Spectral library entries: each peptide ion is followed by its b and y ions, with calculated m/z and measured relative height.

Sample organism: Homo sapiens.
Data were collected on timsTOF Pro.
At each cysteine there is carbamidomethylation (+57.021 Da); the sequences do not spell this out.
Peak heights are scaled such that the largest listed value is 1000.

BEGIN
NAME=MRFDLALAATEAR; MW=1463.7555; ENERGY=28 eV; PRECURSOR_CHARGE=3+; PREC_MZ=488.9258
(288.149 648) b2|(367.686 832) b6^2|(375.199 496) y3|(458.267 472) y9^2
(476.246 576) y4|(547.283 912) y5|(550.244 1000) b4|(610.311 168) b11^2
(618.321 680) y6|(663.328 680) b5|(734.365 616) b6|(802.442 184) y8
(847.449 536) b7|(915.526 544) y9|(918.487 400) b8
END

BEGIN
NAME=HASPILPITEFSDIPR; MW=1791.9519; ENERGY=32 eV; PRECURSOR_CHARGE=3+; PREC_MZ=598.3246
(209.103 160) b2|(272.172 243) y2|(296.135 264) b3|(358.708 173) b7^2
(367.695 131) y6^2|(385.256 166) y3|(415.250 118) b8^2|(465.774 160) b9^2
(500.283 430) y4|(506.272 545) b5|(587.315 865) y5|(587.809 177) y10^2
(619.356 1000) b6|(716.409 118) b7|(734.383 277) y6|(829.493 264) b8
(863.426 256) y7|(930.541 50) b9|(964.473 276) y8|(1059.583 79) b10
(1077.557 158) y9|(1174.610 106) y10|(1287.694 206) y11
END

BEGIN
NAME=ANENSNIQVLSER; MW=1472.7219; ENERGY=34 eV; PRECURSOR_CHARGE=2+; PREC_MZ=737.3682
(304.162 402) y2|(315.130 466) b3|(391.194 511) y3|(429.173 420) b4
(504.278 1000) y4|(516.205 297) b5|(603.346 616) y5|(630.248 612) b6
(731.405 311) y6|(743.332 233) b7|(844.489 320) y7|(871.390 96) b8
(958.532 283) y8|(970.459 205) b9|(1045.564 183) y9|(1159.607 169) y10
(1170.575 46) b11
END

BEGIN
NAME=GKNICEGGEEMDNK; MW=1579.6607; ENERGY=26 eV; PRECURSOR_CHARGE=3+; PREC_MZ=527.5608
(261.156 219) y2|(300.167 260) b3|(376.183 286) y3|(380.176 479) b7^2
(408.687 551) b8^2|(411.669 566) y7^2|(413.251 97) b4|(440.179 735) y8^2
(473.208 469) b9^2|(507.223 923) y4|(537.730 791) b10^2|(573.281 332) b5
(584.716 393) y10^2|(636.266 510) y5|(660.763 428) b12^2|(702.324 1000) b6
(759.345 587) b7|(765.308 342) y6|(816.367 347) b8|(822.330 479) y7
(879.351 403) y8|(945.409 286) b9|(1008.394 56) y9
END

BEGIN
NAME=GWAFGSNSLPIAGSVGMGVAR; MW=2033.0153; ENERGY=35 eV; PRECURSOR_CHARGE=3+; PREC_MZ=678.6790
(345.224 440) y3|(402.246 770) y4|(557.805 1000) y12^2|(590.308 740) y6
(833.430 710) y9|(904.467 330) y10
END

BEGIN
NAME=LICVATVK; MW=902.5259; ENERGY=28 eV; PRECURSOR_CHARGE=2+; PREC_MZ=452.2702
(227.175 174) b2|(347.229 302) y3|(418.266 278) y4|(486.274 20) b4
(517.334 196) y5|(557.312 141) b5|(677.365 1000) y6|(790.449 46) y7
END

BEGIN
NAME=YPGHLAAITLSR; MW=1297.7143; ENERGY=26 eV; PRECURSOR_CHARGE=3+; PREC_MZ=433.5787
(262.151 537) y2|(295.187 189) y5^2|(375.235 842) y3|(462.751 695) b9^2
(476.283 653) y4|(491.296 337) y9^2|(519.293 884) b10^2|(519.806 1000) y10^2
(568.288 779) b5|(589.367 537) y5|(639.325 453) b6|(660.404 568) y6
(710.362 905) b7|(731.441 684) y7|(823.446 684) b8|(844.525 674) y8
END

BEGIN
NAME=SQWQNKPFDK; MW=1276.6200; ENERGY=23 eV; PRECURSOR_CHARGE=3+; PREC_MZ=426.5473
(216.098 495) b2|(262.140 591) y2|(317.682 365) y5^2|(409.208 344) y3
(506.261 667) y4|(531.772 602) y8^2|(595.801 736) y9^2|(748.399 1000) y6
(876.457 532) y7
END

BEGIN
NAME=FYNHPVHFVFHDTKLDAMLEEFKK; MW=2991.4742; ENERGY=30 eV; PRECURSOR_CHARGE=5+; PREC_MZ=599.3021
(276.163 474) y4^2|(311.139 507) b2|(397.226 393) y6^2|(422.276 365) y3
(448.214 1000) b7^2|(498.265 640) y8^2|(521.748 446) b8^2|(551.319 398) y4
(562.241 242) b4|(659.294 237) b5|(680.361 289) y5|(758.362 199) b6
(770.860 294) b12^2|(793.445 318) y6|(821.383 246) b13^2|(885.431 341) b14^2
(895.421 403) b7|(924.486 175) y7|(999.487 493) b16^2|(1035.005 379) b17^2
(1049.537 332) y17^2|(1100.525 322) b18^2|(1110.550 204) y9|(1223.634 294) y10
(1452.777 208) y12
END

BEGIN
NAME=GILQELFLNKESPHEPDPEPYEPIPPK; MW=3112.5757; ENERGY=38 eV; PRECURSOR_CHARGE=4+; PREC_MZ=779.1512
(244.166 222) y2|(276.181 396) y5^2|(284.197 146) b3|(341.218 542) y3
(412.255 288) b4|(470.761 1000) y8^2|(535.282 226) y9^2|(541.298 365) b5
(551.355 389) y5|(583.808 326) y10^2|(680.398 229) y6|(689.848 233) y12^2
(801.451 222) b7|(803.933 253) b14^2|(843.461 118) y7|(868.454 309) b15^2
(914.535 267) b8|(914.941 417) y16^2|(940.514 337) y8|(974.494 326) b17^2
(1087.542 344) b19^2|(1156.672 142) b10|(1157.073 156) y20^2|(1166.609 80) y10
(1372.747 139) b12|(1378.689 153) y12
END

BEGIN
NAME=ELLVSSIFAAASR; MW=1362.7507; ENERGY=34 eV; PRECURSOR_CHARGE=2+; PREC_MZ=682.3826
(243.134 379) b2|(475.262 483) y5|(622.331 1000) y6|(735.415 310) y7
(909.479 336) y9|(1008.547 422) y10|(1189.646 362) b12
END

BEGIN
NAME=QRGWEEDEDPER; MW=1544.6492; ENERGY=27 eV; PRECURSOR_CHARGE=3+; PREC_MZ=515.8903
(393.680 636) b6^2|(401.214 909) y3|(516.241 455) y4|(528.268 568) b4
(645.284 830) y5|(657.310 1000) b5|(760.311 682) y6|(786.353 693) b6
(889.353 580) y7|(901.380 534) b7
END

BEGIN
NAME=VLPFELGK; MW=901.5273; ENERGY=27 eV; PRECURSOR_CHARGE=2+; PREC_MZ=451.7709
(317.218 79) y3|(446.261 889) y4|(593.329 659) y5|(690.382 1000) y6
(803.466 460) y7
END

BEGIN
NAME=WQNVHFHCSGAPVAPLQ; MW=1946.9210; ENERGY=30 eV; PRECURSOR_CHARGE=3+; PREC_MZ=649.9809
(357.213 659) y3|(428.250 615) y4|(528.257 659) b4|(627.267 296) b10^2
(662.786 622) b11^2|(711.312 733) b12^2|(760.846 407) b13^2|(796.365 511) b14^2
(817.399 1000) y15^2|(901.433 593) b16^2
END